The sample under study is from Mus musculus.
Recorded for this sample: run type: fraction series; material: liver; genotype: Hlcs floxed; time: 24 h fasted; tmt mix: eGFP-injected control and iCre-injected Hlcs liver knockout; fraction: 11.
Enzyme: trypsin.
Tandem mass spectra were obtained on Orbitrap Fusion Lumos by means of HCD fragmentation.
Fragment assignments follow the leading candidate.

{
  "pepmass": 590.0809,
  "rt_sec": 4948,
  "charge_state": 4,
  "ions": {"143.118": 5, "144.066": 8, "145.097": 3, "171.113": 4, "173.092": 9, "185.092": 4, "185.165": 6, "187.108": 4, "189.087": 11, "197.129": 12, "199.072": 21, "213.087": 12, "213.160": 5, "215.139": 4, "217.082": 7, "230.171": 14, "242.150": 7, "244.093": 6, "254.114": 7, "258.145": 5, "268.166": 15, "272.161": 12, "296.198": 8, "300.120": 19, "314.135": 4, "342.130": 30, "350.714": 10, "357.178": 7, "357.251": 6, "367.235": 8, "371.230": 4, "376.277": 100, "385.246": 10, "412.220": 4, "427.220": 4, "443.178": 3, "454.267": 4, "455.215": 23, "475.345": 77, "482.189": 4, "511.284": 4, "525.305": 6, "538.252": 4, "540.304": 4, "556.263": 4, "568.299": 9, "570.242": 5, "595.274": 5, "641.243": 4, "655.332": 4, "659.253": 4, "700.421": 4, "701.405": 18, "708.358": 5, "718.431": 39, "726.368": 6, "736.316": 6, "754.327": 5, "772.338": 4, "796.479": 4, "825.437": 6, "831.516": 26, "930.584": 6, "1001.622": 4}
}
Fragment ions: [(376.277, "y1 +K[+229.1629]"), (475.345, "y2 +V"), (718.431, "y4 +QD"), (831.516, "y5 +L"), (930.584, "y6 +V"), (1001.622, "y7 +A"), (217.082, "b2 +DT"), (659.253, "b6"), (772.338, "b7 +L"), (700.421, "y4-H2O"), (701.405, "y4-NH3"), (350.714, "y4-H2O²⁺"), (199.072, "b2-H2O"), (300.120, "b3-H2O"), (641.243, "b6-H2O"), (754.327, "b7-H2O"), (189.087, "a2"), (143.118, "internal-AV-CO"), (145.097, "internal-TA-CO"), (171.113, "internal-AV"), (173.092, "internal-TA"), (185.092, "internal-PD-CO"), (185.165, "internal-VL-CO"), (197.129, "internal-LT-H2O"), (213.087, "internal-PD"), (213.160, "internal-VL"), (215.139, "internal-LT"), (242.150, "internal-LQ"), (244.093, "internal-QD"), (258.145, "internal-SAV"), (272.161, "internal-LSA"), (314.135, "internal-TPD"), (342.130, "internal-PDE"), (357.178, "internal-LQD"), (371.230, "internal-LSAV"), (385.246, "internal-LLSA"), (443.178, "internal-TPDE"), (455.215, "internal-PDEL"), (568.299, "internal-PDELL"), (655.332, "internal-PDELLS"), (230.171, "tag ion")]
Suggested sequence: DTTPDELLSAVLTAVLQDVK[+229.1629], 0.90
Modifications: a TMT 6/10/11-plex tag on K20
Chemical formula: C101[13C]4H178N23[15N]O36
Theoretical neutral mass: 2356.2940 Da
Precursor error: +0.2 ppm
Share of listed intensity explained: 81%
Backbone bonds with an ion: 9 of 19
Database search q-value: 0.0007
Protein match: 3-ketoacyl-CoA thiolase B, peroxisomal (Acaa1b, Q8VCH0)
Protein positions: 58-77
Protein's organism: Mus musculus
Order not shown by the fragments: D1-T2, T3-E6, L8-T13, Q17-D18